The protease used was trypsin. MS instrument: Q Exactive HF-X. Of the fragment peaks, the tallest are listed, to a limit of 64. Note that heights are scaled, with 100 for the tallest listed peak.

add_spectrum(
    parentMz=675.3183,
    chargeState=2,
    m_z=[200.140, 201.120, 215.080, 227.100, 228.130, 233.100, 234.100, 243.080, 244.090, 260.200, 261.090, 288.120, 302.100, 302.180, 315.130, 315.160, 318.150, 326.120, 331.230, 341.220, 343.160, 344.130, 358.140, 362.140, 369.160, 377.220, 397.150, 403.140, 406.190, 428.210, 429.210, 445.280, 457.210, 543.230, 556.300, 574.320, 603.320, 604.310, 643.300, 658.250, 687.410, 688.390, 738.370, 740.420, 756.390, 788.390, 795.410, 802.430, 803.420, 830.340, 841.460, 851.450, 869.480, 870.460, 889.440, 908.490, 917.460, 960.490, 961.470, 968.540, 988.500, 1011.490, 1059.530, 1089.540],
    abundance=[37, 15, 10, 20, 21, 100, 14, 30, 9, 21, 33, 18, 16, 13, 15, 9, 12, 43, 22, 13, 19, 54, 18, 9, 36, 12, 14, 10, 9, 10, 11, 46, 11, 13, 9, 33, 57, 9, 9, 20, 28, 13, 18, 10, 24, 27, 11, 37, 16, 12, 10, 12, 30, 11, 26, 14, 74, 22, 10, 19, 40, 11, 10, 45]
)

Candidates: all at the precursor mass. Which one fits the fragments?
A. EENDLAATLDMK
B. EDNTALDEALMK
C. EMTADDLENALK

C; EMTADDLENALK. Count the b and y ions that match: 0 for A, 0 for B and 11 for C.

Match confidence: high, 99%
Annotation:
ion	m/z
a2	233.10
b2-18	243.08
y2	260.20
b2	261.09
int(TAD)	288.12
int(ADD)	302.10
int(ENA)	315.13
y3	331.23
b3-18	344.13
b3	362.14
y4	445.28
y5-18	556.30
y5	574.32
y6	687.41
y7	802.43
y8	917.46
y9	988.50
y10	1089.54